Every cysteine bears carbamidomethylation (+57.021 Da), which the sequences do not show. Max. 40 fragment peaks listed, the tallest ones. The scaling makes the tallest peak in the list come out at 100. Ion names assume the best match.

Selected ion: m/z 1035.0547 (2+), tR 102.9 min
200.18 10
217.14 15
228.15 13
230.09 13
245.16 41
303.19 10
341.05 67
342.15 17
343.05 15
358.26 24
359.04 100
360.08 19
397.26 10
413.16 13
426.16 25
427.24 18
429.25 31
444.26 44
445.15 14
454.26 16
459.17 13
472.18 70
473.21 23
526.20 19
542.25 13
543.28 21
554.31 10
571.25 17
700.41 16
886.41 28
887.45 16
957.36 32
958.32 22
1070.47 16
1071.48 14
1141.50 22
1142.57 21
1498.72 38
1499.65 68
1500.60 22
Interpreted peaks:
303.19  y3
459.17  y5
700.41  y7
886.41  y9
957.36  y10
1070.47  y11
1141.50  y12
1498.72  y15
245.16  b2
359.04  b3
472.18  b4
571.25  b5
228.15  y2-H2O
341.05  b3-H2O
454.26  b4-H2O
554.31  b5-NH3
217.14  a2
444.26  a4
543.28  a5
360.08  b3 13C
473.21  b4 13C
887.45  y9 13C
958.32  y10 13C
Sequence: EDNLVPFIAIAGEIQGVGAR, probability 99%
Chemical formula: C92H149N25O29
Calculated monoisotopic mass: 2068.0953 Da
Precursor error: -0.2 ppm
Matched intensity: 66%
Bonds covered: 11 of 19
Protein match: Uncharacterized protein (SPN3US_0029, G5DEC2)

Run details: The material is from Salmonella phage SPN3US. Experimental condition: material: cells; medium: M9CA medium with glucose. The peptides result from digestion with trypsin. Source instrument: Orbitrap Fusion Lumos. Fragment masses are of low resolution, good to about 0.5 m/z.